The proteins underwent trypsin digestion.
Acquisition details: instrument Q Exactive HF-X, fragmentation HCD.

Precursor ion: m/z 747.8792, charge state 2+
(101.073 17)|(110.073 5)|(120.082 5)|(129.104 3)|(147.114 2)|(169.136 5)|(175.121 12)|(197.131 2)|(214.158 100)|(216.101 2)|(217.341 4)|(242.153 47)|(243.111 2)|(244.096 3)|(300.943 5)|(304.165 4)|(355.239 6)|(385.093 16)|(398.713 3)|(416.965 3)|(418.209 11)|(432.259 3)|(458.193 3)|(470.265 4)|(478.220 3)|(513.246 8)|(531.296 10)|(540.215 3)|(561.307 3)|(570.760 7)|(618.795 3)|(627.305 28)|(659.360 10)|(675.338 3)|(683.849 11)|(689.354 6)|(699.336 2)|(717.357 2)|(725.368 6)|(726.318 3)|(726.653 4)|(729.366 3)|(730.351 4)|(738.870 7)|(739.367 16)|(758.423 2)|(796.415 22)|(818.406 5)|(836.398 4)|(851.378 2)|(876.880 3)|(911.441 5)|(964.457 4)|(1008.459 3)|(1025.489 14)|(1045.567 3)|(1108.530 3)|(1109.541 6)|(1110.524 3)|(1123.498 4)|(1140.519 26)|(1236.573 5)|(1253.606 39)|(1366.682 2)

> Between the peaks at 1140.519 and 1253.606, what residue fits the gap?
A residue mass of 113.084, that of leucine or isoleucine (L/I), matches the observed gap of 113.087.

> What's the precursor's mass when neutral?
In daltons, 1493.744, from (m/z − 1.00728) × 2.

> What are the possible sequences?
(+57.02)-AILDNDHQINER
Probability: 0.85
Lower-ranked matches: none found

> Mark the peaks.
- 175.121: y1
- 304.165: y2
- 418.209: y3
- 531.296: y4
- 659.360: y5
- 796.415: y6
- 398.713: y6²⁺
- 911.441: y7
- 1025.489: y8
- 513.246: y8²⁺
- 1140.519: y9
- 570.760: y9²⁺
- 1253.606: y10
- 627.305: y10²⁺
- 1366.682: y11
- 683.849: y11²⁺
- 242.153: b2
- 355.239: b3
- 470.265: b4
- 699.336: b6
- 836.398: b7
- 964.457: b8
- 1008.459: y8-NH3
- 1123.498: y9-NH3
- 1236.573: y10-NH3
- 618.795: y10-NH3²⁺
- 675.338: y11-NH3²⁺
- 101.073: a1
- 214.158: a2
- 738.870: precursor-H2O²⁺
- 739.367: precursor-NH3²⁺
- 216.101: int NE-CO
- 244.096: int NE
- 458.193: int LDND
- 110.073: immonium H

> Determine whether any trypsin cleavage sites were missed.
Missed cleavages: none.

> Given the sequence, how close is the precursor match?
Error in ppm: +14.4 (calculated m/z 747.8684).

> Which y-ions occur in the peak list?
y1, y2, y3, y4, y5, y6, y7, y8, y9, y10 and y11.

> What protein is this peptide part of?
Phosphate-specific transport system accessory protein PhoU (phoU, A0AB35FY12, Leuconostoc gelidum), residues 44 to 55; number of other genes with the same peptide: 1.